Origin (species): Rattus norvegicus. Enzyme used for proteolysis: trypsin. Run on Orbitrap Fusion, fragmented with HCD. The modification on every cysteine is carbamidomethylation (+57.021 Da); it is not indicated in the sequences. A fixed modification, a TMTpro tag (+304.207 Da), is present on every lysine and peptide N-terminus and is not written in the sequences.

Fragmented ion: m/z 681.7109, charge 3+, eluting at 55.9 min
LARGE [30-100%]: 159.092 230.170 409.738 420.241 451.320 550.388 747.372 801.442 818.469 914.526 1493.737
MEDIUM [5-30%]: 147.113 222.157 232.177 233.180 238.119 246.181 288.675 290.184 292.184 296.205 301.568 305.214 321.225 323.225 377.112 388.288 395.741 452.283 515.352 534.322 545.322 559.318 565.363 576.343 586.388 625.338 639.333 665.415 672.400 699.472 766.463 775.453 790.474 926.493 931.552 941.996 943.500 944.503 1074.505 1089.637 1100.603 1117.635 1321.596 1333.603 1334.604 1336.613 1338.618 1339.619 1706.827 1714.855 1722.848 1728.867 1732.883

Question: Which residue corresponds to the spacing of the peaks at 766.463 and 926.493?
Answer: The spacing of 160.030 matches cysteine (C) with carbamidomethylation, whose residue mass is 160.031.

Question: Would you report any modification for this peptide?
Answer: No reportable modification.

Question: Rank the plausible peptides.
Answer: DRLELWCTDVK
Confidence: high

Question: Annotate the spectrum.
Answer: 159.092 imm W | 288.675 b2 2+ | 305.214 tag ion | 377.112 int(CTD) | 409.738 b4 2+ | 420.241 b1 | 451.320 y1 | 550.388 y2 | 559.318 b6 2+ | 576.343 b2 | 639.333 b7 2+ | 665.415 y3 | 672.400 b3-NH3 | 747.372 b9 2+ | 766.463 y4 | 790.474 a4 | 801.442 b4-NH3 | 818.469 b4 | 914.526 b5-NH3 | 926.493 y5 | 931.552 b5 | 1089.637 a6 | 1100.603 b6-NH3 | 1117.635 b6 | 1493.737 b9

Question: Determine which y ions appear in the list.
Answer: y1, y2, y3, y4 and y5.

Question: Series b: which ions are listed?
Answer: b1, b2, b4, b5, b6, b7 and b9.

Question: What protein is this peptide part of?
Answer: 26S proteasome non-ATPase regulatory subunit 13 (Psmd13, B0BN93), residues 351 to 361.